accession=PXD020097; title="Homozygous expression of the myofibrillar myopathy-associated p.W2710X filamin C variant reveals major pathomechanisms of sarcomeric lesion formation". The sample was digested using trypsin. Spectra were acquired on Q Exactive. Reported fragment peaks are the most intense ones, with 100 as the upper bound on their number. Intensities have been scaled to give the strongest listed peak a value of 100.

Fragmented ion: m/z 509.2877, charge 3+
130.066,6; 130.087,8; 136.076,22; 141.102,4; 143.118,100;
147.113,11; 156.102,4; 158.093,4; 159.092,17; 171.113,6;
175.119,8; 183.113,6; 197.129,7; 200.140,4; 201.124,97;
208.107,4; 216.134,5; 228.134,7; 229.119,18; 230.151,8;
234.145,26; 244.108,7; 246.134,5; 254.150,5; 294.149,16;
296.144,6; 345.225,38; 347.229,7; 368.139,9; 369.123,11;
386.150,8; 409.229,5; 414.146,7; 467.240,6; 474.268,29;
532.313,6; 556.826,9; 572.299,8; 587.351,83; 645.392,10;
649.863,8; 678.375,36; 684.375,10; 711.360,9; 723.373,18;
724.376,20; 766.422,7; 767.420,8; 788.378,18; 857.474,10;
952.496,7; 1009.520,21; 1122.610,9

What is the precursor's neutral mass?
1524.841 Da, from (m/z − 1.00728) × 3.

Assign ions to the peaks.
y1 147.113
y2 234.145
y3 347.229
y5 532.313
y6 645.392
y8 857.474
y10++ 556.826
y11++ 649.863
y12++ 678.375
b1 171.113
b2 228.134
y1-NH3 130.087
y2-H2O 216.134
a1 143.118
a2 200.140
W immonium 159.092

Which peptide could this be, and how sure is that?
(+57.02)-LGWVRPDLGQLSK (90%)